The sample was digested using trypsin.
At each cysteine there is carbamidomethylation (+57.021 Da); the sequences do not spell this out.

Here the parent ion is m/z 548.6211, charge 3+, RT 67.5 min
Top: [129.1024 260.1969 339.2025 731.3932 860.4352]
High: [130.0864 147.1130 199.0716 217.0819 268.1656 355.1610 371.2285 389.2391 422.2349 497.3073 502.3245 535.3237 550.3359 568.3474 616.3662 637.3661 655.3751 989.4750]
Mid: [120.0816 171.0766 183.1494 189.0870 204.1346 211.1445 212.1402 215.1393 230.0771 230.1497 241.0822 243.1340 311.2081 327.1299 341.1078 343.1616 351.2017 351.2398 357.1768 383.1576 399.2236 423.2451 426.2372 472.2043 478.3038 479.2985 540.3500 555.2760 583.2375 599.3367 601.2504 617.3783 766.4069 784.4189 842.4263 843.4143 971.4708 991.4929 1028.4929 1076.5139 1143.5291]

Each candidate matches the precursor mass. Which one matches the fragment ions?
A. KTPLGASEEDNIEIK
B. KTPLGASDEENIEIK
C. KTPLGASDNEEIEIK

A; KTPLGASEEDNIEIK. Compare the matched b and y ions: 15 for A, 12 for B and 10 for C.

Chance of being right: 0.99
Peak assignments: 129.1024 -> y1-H2O, 130.0864 -> y1-NH3, 147.1130 -> y1, 183.1494 -> PL-CO internal, 189.0870 -> SE-CO internal, 199.0716 -> SE-H2O internal, 211.1445 -> PL internal, 212.1402 -> b2-H2O, 215.1393 -> IE-CO internal, 217.0819 -> SE internal, 230.0771 -> DN internal, 230.1497 -> b2, 243.1340 -> IE internal, 260.1969 -> y2, 268.1656 -> PLG internal, 339.2025 -> PLGA internal, 343.1616 -> DNI internal, 357.1768 -> NIE internal, 371.2285 -> y3-H2O, 389.2391 -> y3, 426.2372 -> PLGAS internal, 472.2043 -> EDNI internal, 479.2985 -> b5-H2O, 497.3073 -> b5, 502.3245 -> y4, 540.3500 -> a6, 550.3359 -> b6-H2O, 555.2760 -> PLGASE internal, 568.3474 -> b6, 599.3367 -> y5-NH3, 616.3662 -> y5, 637.3661 -> b7-H2O, 655.3751 -> b7, 731.3932 -> y6, 766.4069 -> b8-H2O, 784.4189 -> b8, 842.4263 -> y7-H2O, 843.4143 -> y7-NH3, 860.4352 -> y7, 971.4708 -> y8-H2O, 989.4750 -> y8, 1028.4929 -> b10, 1076.5139 -> y9